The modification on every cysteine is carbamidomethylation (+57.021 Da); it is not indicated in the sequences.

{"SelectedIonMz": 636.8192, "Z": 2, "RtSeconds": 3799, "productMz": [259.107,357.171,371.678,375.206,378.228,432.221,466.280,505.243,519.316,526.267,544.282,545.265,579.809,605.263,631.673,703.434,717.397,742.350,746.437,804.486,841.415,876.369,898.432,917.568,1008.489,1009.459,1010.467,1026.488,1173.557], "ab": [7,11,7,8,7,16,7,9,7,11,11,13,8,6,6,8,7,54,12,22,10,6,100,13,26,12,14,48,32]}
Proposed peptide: VFQGVSETMFK
Probability correct: 99%
Close rivals: none in contention
Formula: C58H89N13O17S; Calculated monoisotopic mass: 1271.6220 Da; Share of listed intensity explained: 70%; Bonds covered: 6 of 10; Observed mass: 1271.624 Da
Explained peaks: y8 (898.43), y6 (742.35), y9 (1026.49), y10 (1173.56), y9-H2O (1008.49), b4 (432.22), y9-NH3 M+1 (1010.47), y9-NH3 (1009.46), y4 (526.27), y7 (841.42), y9-NH3^2+ (505.24), b3 (375.21), y6^2+ (371.68)

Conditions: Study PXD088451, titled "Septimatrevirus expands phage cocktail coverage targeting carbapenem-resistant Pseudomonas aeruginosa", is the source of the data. Cleavage enzyme: trypsin. MS instrument: timsTOF HT.